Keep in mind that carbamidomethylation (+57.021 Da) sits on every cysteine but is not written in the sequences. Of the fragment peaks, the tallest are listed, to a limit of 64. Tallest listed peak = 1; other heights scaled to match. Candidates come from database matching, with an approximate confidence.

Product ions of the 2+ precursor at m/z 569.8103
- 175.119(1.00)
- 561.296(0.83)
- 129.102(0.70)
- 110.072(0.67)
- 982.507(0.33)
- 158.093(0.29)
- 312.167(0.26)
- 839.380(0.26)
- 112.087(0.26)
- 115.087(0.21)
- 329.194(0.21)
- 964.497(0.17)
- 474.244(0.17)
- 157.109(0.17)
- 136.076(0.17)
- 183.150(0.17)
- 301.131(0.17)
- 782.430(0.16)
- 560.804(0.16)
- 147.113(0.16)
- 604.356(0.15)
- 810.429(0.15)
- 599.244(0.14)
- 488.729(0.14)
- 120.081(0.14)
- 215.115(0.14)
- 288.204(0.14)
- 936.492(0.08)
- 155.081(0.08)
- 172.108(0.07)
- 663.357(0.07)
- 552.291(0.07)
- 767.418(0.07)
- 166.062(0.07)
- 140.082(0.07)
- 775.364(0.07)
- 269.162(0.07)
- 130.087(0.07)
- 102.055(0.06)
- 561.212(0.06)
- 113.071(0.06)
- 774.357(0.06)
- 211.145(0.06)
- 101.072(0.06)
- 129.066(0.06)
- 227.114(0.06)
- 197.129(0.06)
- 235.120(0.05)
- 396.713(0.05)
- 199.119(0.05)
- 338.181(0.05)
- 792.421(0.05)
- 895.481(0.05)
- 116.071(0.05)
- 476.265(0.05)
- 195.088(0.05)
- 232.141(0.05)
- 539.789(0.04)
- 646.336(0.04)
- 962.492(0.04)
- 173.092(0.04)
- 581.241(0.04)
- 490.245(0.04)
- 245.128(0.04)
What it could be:
  RSQYKFPGR (confident, 99%)
PTMs: none
Molecular formula: C51H79N17O13
Calculated mass: 1137.6043 Da
Precursor mass error: +1.5 ppm
Matched intensity: 56%
Cleavages seen: 8 of 8
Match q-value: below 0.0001
Species: Neurospora crassa
Identified fragments:
- 175.119(1.00) y1
- 561.296(0.83) precursor-NH3^2
- 129.102(0.70) n/a
- 110.072(0.67) n/a
- 982.507(0.33) y8
- 158.093(0.29) y1-NH3
- 312.167(0.26) y3-NH3
- 839.380(0.26) n/a
- 112.087(0.26) immonium R-NH3
- 115.087(0.21) n/a
- 329.194(0.21) y3
- 964.497(0.17) b8
- 474.244(0.17) b8-NH3^2
- 157.109(0.17) y1-H2O
- 136.076(0.17) immonium Y
- 183.150(0.17) n/a
- 301.131(0.17) n/a
- 782.430(0.16) a6
- 560.804(0.16) precursor-H2O^2
- 147.113(0.16) n/a
- 604.356(0.15) y5
- 810.429(0.15) b6
- 599.244(0.14) n/a
- 488.729(0.14) n/a
- 120.081(0.14) immonium F
- 215.115(0.14) y2-NH3
- 288.204(0.14) n/a
- 936.492(0.08) n/a
- 155.081(0.08) int PG
- 172.108(0.07) n/a
- 663.357(0.07) b5
- 552.291(0.07) n/a
- 767.418(0.07) y6
- 166.062(0.07) n/a
- 140.082(0.07) n/a
- 775.364(0.07) n/a
- 269.162(0.07) n/a
- 130.087(0.07) n/a
- 102.055(0.06) n/a
- 561.212(0.06) n/a
- 113.071(0.06) n/a
- 774.357(0.06) n/a
- 211.145(0.06) n/a
- 101.072(0.06) immonium Q
- 129.066(0.06) n/a
- 227.114(0.06) b2-NH3
- 197.129(0.06) n/a
- 235.120(0.05) n/a
- 396.713(0.05) b6-H2O^2
- 199.119(0.05) n/a
- 338.181(0.05) n/a
- 792.421(0.05) b6-H2O
- 895.481(0.05) y7
- 116.071(0.05) n/a
- 476.265(0.05) y4
- 195.088(0.05) n/a
- 232.141(0.05) y2
- 539.789(0.04) n/a
- 646.336(0.04) b5-NH3
- 962.492(0.04) n/a
- 173.092(0.04) n/a
- 581.241(0.04) n/a
- 490.245(0.04) n/a
- 245.128(0.04) int FP

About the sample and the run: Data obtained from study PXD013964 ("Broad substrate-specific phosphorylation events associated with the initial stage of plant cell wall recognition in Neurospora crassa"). The sample comes from Neurospora crassa. For digestion, trypsin was used. The measurements were made on Q Exactive.